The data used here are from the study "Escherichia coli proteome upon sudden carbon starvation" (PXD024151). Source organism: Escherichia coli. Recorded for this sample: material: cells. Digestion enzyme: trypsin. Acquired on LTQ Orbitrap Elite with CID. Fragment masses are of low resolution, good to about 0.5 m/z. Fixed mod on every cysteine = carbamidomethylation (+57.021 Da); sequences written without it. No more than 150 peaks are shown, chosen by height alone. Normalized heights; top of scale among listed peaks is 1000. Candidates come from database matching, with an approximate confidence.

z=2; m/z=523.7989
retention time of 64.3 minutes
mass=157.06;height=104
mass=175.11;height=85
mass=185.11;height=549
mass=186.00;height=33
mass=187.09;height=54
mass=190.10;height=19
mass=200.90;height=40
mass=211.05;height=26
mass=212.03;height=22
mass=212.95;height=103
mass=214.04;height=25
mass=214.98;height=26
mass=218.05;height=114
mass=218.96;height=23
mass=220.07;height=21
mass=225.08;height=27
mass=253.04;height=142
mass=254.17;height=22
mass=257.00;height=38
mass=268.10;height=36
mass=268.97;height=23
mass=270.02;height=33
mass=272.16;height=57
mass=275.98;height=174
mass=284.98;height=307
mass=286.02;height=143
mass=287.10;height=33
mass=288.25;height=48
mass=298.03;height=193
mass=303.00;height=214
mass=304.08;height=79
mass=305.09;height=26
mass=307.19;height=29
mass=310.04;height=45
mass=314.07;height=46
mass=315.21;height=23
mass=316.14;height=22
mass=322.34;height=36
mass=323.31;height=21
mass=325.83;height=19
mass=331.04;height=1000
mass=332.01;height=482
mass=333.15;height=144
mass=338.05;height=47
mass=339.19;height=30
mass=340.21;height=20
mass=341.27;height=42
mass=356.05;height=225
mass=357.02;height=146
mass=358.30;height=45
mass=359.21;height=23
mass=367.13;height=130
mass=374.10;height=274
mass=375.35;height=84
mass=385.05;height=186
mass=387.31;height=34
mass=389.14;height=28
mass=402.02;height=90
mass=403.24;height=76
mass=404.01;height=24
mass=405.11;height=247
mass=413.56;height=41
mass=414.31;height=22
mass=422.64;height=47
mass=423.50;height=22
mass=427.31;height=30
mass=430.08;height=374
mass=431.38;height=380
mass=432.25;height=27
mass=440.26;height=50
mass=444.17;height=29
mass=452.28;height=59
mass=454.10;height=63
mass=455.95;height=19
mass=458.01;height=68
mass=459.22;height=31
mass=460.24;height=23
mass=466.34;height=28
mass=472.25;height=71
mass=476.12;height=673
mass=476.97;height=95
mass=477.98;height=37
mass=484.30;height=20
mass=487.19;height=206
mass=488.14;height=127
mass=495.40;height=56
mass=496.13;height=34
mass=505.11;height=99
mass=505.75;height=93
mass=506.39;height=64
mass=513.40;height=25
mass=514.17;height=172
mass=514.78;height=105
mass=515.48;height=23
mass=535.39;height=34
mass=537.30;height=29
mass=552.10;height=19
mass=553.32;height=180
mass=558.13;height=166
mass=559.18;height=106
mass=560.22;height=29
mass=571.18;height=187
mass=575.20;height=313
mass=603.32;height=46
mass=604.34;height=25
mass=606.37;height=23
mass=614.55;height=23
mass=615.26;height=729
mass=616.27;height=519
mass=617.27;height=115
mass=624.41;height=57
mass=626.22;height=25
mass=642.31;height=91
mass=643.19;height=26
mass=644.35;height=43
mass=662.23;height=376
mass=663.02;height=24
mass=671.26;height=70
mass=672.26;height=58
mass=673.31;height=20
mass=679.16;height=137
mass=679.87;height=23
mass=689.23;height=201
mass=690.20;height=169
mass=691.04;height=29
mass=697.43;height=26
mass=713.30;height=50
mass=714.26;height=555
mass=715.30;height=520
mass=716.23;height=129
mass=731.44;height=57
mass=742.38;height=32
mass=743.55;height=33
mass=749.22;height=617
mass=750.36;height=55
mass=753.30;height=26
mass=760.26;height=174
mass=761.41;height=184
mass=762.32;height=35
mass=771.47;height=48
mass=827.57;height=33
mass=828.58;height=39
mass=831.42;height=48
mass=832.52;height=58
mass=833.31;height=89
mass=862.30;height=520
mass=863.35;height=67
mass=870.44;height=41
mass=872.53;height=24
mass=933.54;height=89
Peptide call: IALSSVAETR
Confidence in the match: 99%
PTMs: none
Chemical formula: C44H79N13O16
Calculated mass: 1045.5768 Da
Error: +6.2 ppm
Share of listed intensity explained: 30%
Cleavages seen: 8 of 9
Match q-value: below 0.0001
From protein: Uncharacterized chaperone protein YegD (yegD, P36928)
Protein positions: 346-355
Measured neutral mass: 1045.583 Da
Fragment ions: y1 (175.11); y2 (275.98); y3 (405.11); y4 (476.12); y5 (575.20); y6 (662.23); y7 (749.22); y8 (862.30); b2 (185.11); b3 (298.03); b4 (385.05); b5 (472.25); b6 (571.18); b7 (642.31); y5-NH3 (558.13); b4-H2O (367.13); b5-H2O (454.10); b8-H2O (753.30); a2 or y1-H2O (157.06); p-H2O++ (514.78); y4 M+1 (476.97); b7 M+1 (643.19); y7 M+1 (750.36); y8 M+1 (863.35)